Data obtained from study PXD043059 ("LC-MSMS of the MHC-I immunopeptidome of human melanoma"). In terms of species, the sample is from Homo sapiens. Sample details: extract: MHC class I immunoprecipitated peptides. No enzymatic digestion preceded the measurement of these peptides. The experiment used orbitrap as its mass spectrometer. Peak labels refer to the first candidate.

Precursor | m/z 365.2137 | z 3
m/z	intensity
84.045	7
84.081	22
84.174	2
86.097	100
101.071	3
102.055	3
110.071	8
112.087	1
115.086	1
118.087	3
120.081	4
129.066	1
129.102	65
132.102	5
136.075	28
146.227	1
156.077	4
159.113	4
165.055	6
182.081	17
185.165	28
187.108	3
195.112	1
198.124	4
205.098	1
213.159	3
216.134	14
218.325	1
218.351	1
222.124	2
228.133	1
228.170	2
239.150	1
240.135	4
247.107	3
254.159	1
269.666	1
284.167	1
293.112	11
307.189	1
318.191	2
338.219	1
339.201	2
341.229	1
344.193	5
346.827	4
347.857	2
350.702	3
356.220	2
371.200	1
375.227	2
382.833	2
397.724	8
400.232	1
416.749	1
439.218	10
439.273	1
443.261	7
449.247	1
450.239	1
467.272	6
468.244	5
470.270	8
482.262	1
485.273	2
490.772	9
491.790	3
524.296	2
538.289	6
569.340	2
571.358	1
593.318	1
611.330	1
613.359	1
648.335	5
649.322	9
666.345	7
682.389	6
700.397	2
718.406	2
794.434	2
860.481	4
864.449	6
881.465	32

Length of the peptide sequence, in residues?
It contains 9 residues.

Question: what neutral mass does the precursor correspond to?
Take the m/z, subtract 1.00728, multiply what remains by 3, and you get 1092.619 Da.

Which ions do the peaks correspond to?
84.045 (E-H2O immonium), 84.081 (K-NH3 immonium), 86.097 (L/I immonium), 101.071 (Q immonium), 102.055 (E immonium), 136.075 (Y immonium), 159.113 (VS-CO internal), 182.081 (y1), 185.165 (a2), 187.108 (VS internal), 198.124 (SK-H2O internal), 213.159 (b2), 216.134 (SK internal), 228.133 (QV internal), 228.170 (VK internal), 269.666 (b5-H2O 2+), 293.112 (y2-H2O), 344.193 (SKQ internal), 397.724 (y6 2+), 439.218 (y3), 443.261 (VSKQ internal), 482.262 (y8-NH3 2+), 485.273 (QVKE internal), 490.772 (y8 2+), 538.289 (y4), 648.335 (y5-H2O), 649.322 (y5-NH3), 666.345 (y5), 794.434 (y6), 864.449 (y7-NH3), 881.465 (y7)

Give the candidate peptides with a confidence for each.
LVSKQVKEY
Certainty: 99%

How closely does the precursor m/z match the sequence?
The deviation from the calculated m/z of 365.2132 is +1.2 ppm.

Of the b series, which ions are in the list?
b2.